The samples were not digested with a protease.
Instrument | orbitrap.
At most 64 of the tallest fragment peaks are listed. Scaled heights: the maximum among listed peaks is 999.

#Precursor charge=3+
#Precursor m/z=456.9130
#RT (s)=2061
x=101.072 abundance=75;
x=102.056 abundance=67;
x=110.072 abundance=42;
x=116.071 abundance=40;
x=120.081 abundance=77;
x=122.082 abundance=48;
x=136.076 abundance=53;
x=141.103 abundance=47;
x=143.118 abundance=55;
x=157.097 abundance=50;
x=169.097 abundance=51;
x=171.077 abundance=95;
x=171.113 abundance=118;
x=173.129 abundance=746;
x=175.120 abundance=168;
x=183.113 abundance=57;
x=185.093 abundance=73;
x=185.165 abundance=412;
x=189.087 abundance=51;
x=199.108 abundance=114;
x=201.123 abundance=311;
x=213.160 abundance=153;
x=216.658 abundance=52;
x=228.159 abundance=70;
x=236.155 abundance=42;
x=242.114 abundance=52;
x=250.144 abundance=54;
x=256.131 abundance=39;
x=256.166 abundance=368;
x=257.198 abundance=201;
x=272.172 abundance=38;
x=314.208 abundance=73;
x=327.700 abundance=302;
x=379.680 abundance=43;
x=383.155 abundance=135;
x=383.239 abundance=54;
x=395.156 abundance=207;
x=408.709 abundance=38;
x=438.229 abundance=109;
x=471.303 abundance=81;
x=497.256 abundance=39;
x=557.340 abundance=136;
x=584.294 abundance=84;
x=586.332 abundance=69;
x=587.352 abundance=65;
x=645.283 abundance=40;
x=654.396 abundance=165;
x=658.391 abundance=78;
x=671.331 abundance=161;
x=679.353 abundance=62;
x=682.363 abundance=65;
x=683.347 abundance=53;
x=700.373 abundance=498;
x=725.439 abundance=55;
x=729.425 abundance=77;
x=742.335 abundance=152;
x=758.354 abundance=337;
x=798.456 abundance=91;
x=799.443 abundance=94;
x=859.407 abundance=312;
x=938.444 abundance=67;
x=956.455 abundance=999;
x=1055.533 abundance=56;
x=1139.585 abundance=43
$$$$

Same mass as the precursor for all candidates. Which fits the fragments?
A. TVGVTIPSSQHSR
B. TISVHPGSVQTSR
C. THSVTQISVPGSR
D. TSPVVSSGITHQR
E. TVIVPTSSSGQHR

E = TVIVPTSSSGQHR. Count of matched b and y ions: 2 for A, 1 for B, 1 for C, 2 for D and 11 for E.

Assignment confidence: 0.99
Peak assignments: 956.455: y9; 173.129: a2; 185.165: int VI-CO; 758.354: y7; 859.407: y8; 201.123: b2; 175.120: y1; 671.331: y6; 213.160: int VI; 171.113: int PT-CO; 199.108: int PT; 171.077: int TS-H2O; 584.294: y5; 101.072: Q immonium; 314.208: b3; 938.444: y9-H2O; 183.113: b2-H2O; 1055.533: y10; 189.087: int TS; 379.680: y7++; 110.072: H immonium; 497.256: y4